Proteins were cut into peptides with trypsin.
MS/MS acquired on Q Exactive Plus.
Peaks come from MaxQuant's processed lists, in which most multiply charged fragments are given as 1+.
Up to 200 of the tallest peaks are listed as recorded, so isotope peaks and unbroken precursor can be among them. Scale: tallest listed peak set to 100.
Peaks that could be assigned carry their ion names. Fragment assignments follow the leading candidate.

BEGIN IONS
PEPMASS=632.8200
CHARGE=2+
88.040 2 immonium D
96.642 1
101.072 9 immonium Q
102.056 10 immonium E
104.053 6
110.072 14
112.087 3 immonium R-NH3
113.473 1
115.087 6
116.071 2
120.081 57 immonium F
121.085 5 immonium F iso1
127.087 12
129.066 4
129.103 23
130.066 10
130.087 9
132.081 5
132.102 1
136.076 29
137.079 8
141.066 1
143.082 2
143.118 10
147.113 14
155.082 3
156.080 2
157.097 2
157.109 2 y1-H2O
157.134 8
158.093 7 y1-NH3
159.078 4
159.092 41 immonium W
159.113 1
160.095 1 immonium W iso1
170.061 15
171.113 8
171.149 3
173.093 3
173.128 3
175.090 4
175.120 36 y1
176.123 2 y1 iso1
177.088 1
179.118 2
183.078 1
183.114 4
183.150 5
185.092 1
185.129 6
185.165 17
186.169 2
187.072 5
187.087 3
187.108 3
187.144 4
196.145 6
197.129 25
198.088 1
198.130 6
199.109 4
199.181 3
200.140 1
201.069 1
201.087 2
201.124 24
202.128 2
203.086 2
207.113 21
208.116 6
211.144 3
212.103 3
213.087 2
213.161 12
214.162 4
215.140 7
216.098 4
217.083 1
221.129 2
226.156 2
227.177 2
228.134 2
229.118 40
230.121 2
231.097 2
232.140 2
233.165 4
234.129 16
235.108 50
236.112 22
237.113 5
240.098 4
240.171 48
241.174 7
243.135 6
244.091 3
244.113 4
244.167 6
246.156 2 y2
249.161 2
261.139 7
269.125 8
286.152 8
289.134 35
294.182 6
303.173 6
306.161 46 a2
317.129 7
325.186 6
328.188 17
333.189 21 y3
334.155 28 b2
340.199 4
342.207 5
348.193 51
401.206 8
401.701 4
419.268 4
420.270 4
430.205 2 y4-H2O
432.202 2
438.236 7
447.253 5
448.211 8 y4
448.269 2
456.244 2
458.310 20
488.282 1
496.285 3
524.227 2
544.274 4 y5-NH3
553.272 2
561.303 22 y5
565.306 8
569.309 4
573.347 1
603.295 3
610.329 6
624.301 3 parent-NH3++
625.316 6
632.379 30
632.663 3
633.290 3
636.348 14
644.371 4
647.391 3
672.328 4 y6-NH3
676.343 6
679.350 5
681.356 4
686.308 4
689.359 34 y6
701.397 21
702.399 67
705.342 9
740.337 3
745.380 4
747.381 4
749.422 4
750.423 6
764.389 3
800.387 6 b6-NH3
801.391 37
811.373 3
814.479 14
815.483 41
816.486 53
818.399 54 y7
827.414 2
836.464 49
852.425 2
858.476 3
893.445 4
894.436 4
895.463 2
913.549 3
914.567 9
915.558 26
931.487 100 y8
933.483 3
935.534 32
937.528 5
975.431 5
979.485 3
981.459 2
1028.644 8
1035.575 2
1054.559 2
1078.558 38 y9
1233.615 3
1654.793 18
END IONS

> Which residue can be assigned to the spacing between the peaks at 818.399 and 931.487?
A difference of 113.088 is observed; it matches leucine or isoleucine (L/I), residue mass 113.084.

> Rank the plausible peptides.
WFLEQLDSAR
Confidence: 0.99